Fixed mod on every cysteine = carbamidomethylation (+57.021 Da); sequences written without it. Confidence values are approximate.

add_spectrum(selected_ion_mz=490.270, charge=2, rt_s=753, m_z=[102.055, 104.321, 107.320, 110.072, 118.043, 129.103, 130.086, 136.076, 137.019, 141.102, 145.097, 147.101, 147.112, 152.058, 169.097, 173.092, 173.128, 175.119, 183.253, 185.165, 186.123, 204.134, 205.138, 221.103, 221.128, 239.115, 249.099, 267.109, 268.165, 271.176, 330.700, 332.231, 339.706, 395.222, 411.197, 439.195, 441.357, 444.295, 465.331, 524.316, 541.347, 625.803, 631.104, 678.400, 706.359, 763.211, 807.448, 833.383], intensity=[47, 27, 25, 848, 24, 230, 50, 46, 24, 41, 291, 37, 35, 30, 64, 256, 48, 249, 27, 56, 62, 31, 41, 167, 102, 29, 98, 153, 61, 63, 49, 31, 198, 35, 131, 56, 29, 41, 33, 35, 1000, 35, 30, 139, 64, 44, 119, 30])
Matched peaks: 175.12: y1; 444.30: y4; 541.35: y5; 271.18: y5²⁺; 678.40: y6; 339.71: y6²⁺; 807.45: y7; 173.09: b2; 439.20: b4; 706.36: b7; 524.32: y5-NH3; 395.22: y7-H2O²⁺; 145.10: a2; 411.20: a4; 141.10: int. PA-CO; 169.10: int. PA; 239.12: int. EH-CO; 249.10: int. EH-H2O; 267.11: int. EH; 268.17: int. PAV; 102.06: imm(E); 110.07: imm(H)
Sequences that fit:
- TAEHPAVVR	almost certain
Modifications: none
Calculated mass: 978.5247 Da
Intensity explained: 75%
Bond coverage: 6 of 8
Precursor neutral mass: 978.525 Da
Residues whose order the peaks leave open: T1-A2, A6-V7

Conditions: The sample was obtained from Oryza sativa. Conditions of this sample: material: etiolated seedlings; treatment: ethylene; dose: 10 μL/L; time: 8 h ethylene, 2-day-old seedlings; extract: GFP-Trap immunoprecipitation. The digesting enzyme was trypsin. Data were collected on Q Exactive.